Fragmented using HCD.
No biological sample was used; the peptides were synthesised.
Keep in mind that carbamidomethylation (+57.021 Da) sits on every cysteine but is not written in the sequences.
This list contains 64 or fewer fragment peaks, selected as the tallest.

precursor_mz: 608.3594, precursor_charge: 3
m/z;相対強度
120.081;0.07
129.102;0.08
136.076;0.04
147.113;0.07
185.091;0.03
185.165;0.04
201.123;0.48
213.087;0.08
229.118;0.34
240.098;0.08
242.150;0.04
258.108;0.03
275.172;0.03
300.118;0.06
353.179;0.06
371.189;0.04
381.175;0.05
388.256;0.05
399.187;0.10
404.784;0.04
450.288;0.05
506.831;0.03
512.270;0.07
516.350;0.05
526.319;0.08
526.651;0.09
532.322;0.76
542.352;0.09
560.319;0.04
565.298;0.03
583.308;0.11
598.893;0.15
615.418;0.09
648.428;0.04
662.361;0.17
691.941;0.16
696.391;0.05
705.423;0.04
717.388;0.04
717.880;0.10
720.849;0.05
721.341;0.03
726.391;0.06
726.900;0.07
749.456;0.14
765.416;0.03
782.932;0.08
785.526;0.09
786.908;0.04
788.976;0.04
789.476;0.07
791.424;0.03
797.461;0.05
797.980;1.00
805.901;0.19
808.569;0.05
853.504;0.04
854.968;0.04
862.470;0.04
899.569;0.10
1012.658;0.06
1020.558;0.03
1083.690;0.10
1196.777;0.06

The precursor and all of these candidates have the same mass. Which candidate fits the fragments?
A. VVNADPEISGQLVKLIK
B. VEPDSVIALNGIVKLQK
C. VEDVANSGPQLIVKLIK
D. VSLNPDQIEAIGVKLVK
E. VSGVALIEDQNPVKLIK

Answer: B
A count of matched b and y ions gives 1 for A, 19 for B, 3 for C, 2 for D and 2 for E.

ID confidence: almost certain, 99%
Ion assignments: 797.980 y15²⁺, 532.322 y15³⁺, 201.123 a2, 229.118 b2, 691.941 y13²⁺, 598.893 y11²⁺, 749.456 y14²⁺, 583.308 PDSVIA internal, 399.187 PDSV internal, 899.569 y8, 1083.690 y10, 542.352 y10²⁺, 615.418 y5, 785.526 y7, 129.102 y1-H2O, 213.087 PD internal, 512.270 PDSVI internal, 789.476 y15-NH3²⁺, 147.113 y1, 300.118 PDS internal, 1012.658 y9, 1196.777 y11, 516.350 y4, 450.288 y8²⁺, 388.256 y3, 242.150 LQ internal, 648.428 y12²⁺, 788.976 y15-H2O²⁺, 853.504 y16-H2O²⁺, 185.091 PD-CO internal, 275.172 y2, 506.831 y9²⁺